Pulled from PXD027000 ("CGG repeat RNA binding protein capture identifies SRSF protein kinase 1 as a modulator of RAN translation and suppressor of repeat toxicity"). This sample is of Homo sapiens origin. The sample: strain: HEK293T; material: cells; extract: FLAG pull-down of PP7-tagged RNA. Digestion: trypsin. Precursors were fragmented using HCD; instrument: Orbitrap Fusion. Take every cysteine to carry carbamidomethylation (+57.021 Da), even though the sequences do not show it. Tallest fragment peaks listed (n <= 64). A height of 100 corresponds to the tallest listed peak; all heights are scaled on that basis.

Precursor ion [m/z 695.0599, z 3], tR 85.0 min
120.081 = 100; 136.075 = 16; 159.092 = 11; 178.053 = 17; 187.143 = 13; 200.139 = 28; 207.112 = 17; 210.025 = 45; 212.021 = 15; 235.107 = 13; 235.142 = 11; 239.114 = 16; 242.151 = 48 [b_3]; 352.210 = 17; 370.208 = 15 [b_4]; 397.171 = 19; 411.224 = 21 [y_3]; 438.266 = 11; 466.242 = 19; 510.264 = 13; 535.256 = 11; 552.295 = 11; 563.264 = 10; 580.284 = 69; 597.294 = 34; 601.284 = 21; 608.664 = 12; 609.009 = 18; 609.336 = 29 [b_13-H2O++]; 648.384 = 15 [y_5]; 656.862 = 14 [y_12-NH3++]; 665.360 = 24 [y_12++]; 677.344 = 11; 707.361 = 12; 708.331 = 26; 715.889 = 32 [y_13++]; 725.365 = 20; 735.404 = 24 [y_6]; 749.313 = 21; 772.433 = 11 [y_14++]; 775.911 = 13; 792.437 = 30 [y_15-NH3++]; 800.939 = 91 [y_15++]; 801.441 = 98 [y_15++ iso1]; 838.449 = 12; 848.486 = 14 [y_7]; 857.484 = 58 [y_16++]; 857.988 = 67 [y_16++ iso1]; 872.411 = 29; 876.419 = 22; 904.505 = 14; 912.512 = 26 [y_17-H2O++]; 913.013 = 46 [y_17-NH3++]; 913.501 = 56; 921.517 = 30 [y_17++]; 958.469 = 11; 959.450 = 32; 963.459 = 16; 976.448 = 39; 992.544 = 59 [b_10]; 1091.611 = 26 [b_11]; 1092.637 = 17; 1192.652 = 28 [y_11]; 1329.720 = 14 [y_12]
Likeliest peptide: GAIQLGITHTVGSLSTK[Label:13C(6)15N(2)]PER[Label:13C(6)15N(4)]
Assignment confidence: 99%
Mass error: +1.3 ppm
Share of listed intensity explained: 47%
Protein match: Phosphatidylinositol 4-phosphate 5-kinase type-1 alpha (PIP5K1A, Q99755)
Residues: 87-106
Order taken from the database: G1-I3, G12-S13, T16-K17, P18-R20